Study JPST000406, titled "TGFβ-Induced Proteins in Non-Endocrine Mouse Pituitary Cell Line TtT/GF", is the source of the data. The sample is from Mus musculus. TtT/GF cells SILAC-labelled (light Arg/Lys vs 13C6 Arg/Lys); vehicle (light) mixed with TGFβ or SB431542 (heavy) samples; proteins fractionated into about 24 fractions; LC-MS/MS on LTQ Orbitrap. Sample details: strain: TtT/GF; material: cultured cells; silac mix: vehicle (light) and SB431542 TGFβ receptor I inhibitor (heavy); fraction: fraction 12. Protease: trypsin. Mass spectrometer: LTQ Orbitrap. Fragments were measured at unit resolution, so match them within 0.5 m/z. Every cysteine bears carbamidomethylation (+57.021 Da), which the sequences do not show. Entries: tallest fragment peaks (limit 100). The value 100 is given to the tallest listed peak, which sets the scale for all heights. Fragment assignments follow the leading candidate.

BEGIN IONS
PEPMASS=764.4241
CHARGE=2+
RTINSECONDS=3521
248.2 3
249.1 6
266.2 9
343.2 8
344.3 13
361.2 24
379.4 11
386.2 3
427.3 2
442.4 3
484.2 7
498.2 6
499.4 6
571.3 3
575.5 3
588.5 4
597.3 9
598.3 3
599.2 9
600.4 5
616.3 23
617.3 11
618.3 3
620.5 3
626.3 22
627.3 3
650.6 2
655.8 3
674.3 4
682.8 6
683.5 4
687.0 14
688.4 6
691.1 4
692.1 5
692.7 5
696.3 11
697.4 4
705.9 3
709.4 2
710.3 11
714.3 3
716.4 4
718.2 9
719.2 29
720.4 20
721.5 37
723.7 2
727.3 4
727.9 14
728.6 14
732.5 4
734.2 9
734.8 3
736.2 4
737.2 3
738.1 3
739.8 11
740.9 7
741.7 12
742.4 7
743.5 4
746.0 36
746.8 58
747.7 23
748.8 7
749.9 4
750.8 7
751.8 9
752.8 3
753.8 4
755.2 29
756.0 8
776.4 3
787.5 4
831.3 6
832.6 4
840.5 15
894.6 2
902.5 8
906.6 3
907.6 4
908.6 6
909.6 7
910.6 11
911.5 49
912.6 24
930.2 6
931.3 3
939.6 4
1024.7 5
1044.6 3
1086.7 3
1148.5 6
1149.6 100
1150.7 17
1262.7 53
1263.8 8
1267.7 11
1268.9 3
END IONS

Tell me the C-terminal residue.
Arginine (R)

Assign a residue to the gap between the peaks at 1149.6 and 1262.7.
Measured gap 113.1 versus residue mass 113.1: a match to leucine or isoleucine (L/I).

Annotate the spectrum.
1149.6: y(10)
1262.7: y(11)
361.2: b(3)-H2O
626.3: y(5)
1150.7: y(10) 13C
840.5: y(7)
687.0: y(12)-H2O^2+
379.4: b(3)
696.3: y(12)^2+
266.2: b(2)
1263.8: y(11) 13C
902.5: b(8)
249.1: b(2)-NH3
688.4: b(6)
787.5: b(7)
939.6: y(8)
442.4: y(3)
248.2: b(2)-H2O
571.3: b(5)-H2O
1086.7: b(10)
627.3: y(5) 13C

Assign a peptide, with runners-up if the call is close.
HQLPLVVDAICTR[Label:13C(6)]
ID confidence: 0.99

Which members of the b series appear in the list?
b2, b3, b6, b7, b8 and b10.

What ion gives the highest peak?
m/z 1149.6 represents y(10), namely the last 10 residues (PLVVDAICTR), charge 1+.

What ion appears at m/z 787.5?
m/z 787.5: b(7), the first 7 residues (HQLPLVV), charge 1+.